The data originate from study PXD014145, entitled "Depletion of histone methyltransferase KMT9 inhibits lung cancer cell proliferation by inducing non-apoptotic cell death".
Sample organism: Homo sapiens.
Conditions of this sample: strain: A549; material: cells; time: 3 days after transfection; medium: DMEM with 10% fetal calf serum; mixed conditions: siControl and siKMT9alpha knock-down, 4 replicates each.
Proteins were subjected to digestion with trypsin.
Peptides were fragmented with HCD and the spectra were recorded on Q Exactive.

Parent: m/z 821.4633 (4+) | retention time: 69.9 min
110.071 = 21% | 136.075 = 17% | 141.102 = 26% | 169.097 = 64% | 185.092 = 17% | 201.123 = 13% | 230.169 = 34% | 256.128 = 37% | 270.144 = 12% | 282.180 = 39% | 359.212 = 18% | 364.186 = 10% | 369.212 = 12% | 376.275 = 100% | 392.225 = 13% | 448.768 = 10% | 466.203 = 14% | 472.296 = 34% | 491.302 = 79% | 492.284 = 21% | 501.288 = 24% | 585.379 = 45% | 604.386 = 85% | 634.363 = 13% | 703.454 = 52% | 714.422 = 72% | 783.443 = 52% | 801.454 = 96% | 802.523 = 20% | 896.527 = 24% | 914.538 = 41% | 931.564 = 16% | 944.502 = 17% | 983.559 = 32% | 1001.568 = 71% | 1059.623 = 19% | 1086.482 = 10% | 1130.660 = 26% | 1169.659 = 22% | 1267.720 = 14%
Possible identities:
1) (tmt)-ELLESISPALLSYLQEHAQEVVLDK(tmt) (firm)
Modified residues: a TMT 6/10/11-plex tag on the N-terminus and a TMT 6/10/11-plex tag on K25 | Elemental formula: C143[13C]8H246N32[15N]2O46 | Calculated monoisotopic mass: 3281.8165 Da | Explained intensity: 93% | Bond coverage: 18 of 24 | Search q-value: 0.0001 | From protein: Pumilio homolog 3 (PUM3, Q15397) | Protein positions: 481-505 | Taxon: Homo sapiens | Observed mass: 3281.824 Da | Order not fixed by the main ion series: P8-A9, S12-E16
Fragment matches: 376.28 -> y1 | 801.45 -> b5 | 604.39 -> y3 | 491.30 -> y2 | 714.42 -> b4 | 1001.57 -> b7 | 169.10 -> int. PA | 783.44 -> b5-H2O | 703.45 -> y4 | 585.38 -> b3 | 914.54 -> b6 | 282.18 -> int. PAL | 256.13 -> int. SPA | 472.30 -> b2 | 230.17 -> cleaved tag | 983.56 -> b7-H2O | 1130.66 -> y8 | 141.10 -> int. PA-CO | 896.53 -> b6-H2O | 1169.66 -> b9 | 110.07 -> immonium H | 802.52 -> y5 | 1059.62 -> y7 | 359.21 -> b1 | 185.09 -> int. SP | 136.08 -> immonium Y | 944.50 -> y14 2+ | 931.56 -> y6 | 1267.72 -> y9 | 466.20 -> int. QEHA | 634.36 -> y9 2+ | 201.12 -> int. SI | 369.21 -> int. ISPA | 364.19 -> int. LSY